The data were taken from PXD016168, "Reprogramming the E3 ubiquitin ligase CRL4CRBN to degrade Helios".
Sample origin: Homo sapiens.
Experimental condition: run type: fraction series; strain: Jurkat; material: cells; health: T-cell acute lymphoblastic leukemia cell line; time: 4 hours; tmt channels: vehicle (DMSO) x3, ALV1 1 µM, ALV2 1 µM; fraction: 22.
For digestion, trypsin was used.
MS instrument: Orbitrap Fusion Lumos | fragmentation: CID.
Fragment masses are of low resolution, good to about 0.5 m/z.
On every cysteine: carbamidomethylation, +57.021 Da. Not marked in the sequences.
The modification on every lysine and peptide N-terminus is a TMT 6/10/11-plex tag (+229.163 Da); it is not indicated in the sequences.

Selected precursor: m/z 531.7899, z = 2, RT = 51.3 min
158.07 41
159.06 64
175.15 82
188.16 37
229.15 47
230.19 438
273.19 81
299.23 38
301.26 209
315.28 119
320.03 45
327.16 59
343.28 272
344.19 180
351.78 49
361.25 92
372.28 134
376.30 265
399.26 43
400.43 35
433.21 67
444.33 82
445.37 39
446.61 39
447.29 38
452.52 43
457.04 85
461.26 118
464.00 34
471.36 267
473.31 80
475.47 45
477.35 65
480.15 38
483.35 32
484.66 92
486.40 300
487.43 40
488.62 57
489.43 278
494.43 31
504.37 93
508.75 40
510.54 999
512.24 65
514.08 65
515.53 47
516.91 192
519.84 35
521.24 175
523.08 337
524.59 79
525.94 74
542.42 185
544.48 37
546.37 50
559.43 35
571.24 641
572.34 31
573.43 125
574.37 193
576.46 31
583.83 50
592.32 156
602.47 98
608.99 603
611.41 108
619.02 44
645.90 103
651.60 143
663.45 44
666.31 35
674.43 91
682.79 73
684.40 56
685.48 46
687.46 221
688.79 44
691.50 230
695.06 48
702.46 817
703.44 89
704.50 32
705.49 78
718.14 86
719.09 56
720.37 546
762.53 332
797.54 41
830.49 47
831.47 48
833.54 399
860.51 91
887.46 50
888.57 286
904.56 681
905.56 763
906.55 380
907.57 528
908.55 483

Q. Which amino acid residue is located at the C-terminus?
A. Arginine (R)

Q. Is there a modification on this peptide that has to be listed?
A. Modifications to report: none.

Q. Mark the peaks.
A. {"175.15": "y1 +R", "361.25": "y2 +W", "489.43": "y3 +Q", "691.50": "y5 +MA", "762.53": "y6 +A", "301.26": "b1 +A", "372.28": "b2 +A", "574.37": "b4 +MA", "702.46": "b5 +Q", "888.57": "b6 +W", "343.28": "y2-H2O", "471.36": "y3-H2O", "684.40": "b5-H2O", "273.19": "a1", "475.47": "a3", "674.43": "y5-NH3 or a5", "523.08": "p-H2O^2", "159.06": "immonium W", "703.44": "b5+i"}

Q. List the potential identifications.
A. AAMAQWR
Probability: 85%
Alternatives: none found

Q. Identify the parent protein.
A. ATP-dependent RNA helicase DDX54 (DDX54, Q8TDD1), residues 15 to 21.

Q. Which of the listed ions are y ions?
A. y1, y2, y3, y5 and y6.

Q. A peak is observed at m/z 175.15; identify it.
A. The ion at m/z 175.15 is y1, corresponding to the last residue (R), charge 1+.